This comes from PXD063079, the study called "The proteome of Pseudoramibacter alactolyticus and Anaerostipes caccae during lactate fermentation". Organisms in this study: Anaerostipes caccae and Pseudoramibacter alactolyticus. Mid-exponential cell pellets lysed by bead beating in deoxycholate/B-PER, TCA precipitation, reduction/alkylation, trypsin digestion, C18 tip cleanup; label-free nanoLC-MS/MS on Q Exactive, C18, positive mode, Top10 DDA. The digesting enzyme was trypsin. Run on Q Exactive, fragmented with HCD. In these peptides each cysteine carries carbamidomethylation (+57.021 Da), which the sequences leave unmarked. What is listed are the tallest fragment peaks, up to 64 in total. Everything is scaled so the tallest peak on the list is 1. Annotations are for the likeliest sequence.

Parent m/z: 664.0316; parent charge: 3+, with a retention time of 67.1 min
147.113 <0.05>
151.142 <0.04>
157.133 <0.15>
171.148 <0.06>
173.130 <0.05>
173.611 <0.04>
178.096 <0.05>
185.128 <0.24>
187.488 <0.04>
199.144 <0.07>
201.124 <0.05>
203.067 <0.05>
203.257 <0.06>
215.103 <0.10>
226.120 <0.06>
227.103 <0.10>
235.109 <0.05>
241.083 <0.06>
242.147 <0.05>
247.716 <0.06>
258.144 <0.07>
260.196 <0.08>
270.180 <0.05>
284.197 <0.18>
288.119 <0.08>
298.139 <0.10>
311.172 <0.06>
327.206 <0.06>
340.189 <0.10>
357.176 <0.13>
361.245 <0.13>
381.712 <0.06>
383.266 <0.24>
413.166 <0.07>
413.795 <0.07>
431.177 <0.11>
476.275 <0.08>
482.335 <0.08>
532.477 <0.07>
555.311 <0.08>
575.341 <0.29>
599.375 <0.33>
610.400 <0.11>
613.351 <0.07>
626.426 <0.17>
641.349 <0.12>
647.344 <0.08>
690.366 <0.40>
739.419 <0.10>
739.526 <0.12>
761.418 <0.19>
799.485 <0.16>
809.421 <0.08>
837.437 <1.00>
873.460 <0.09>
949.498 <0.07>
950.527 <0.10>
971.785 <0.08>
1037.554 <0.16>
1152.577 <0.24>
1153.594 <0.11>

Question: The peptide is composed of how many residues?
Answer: The peptide is 18 residues long.

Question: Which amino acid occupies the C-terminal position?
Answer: Residue: lysine (K).

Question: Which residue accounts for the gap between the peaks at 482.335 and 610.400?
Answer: The distance between the peaks is 128.065, which fits the residue mass of glutamine (Q), 128.059.

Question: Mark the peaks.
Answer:
ion	m/z
y1	147.11
y2	260.20
y3	361.25
y4	476.28
y5	575.34
y6	690.37
y7	837.44
y8	950.53
y9	1037.55
y10	1152.58
b2	185.13
b3	284.20
b4	383.27
b5	482.34
b6	610.40
a2	157.13
internal VV-CO	171.15
internal SI-CO	173.13
internal VV	199.14
internal SI	201.12
internal DS	203.07
internal VD	215.10
internal AVV	270.18
internal VQE	357.18
internal EVDS	431.18

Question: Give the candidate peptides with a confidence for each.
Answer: LAVVVQEVDSIFDVDTIK
Match confidence: 99%
Not ruled out: n/a

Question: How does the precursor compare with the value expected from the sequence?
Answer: Computed m/z 664.0296, giving +3.0 ppm error.